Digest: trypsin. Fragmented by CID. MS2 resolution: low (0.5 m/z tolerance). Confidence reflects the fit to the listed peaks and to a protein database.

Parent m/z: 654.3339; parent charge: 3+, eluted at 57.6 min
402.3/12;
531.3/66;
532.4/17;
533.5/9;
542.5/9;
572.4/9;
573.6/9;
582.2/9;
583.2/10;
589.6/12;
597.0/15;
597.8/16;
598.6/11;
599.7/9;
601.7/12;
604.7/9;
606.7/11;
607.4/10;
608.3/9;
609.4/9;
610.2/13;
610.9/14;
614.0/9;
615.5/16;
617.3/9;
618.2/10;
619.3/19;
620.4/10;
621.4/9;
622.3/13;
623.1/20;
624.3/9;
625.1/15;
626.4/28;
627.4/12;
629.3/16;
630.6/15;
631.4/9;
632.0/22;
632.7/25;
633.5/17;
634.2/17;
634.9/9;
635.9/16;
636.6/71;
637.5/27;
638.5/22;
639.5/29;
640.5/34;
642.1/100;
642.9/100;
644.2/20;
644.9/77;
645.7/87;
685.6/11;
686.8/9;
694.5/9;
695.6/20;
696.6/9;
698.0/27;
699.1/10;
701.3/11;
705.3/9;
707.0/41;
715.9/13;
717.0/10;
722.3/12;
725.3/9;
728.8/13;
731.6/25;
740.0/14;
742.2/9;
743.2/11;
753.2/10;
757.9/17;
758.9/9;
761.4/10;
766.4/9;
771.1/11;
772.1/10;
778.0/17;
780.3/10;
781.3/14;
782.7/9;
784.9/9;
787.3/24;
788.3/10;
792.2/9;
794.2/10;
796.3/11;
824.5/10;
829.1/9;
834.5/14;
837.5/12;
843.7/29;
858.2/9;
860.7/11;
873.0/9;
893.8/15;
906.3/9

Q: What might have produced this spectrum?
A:
1) EALEEAGKTATESIENIR | 0.99

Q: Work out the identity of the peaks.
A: 402.3 y3, 531.3 y4, 707.0 b14-H2O 2+, 532.4 y4 isotope

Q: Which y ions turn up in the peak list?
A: y3 and y4.

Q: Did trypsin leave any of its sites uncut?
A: Missed cleavage count: 1; located after K8.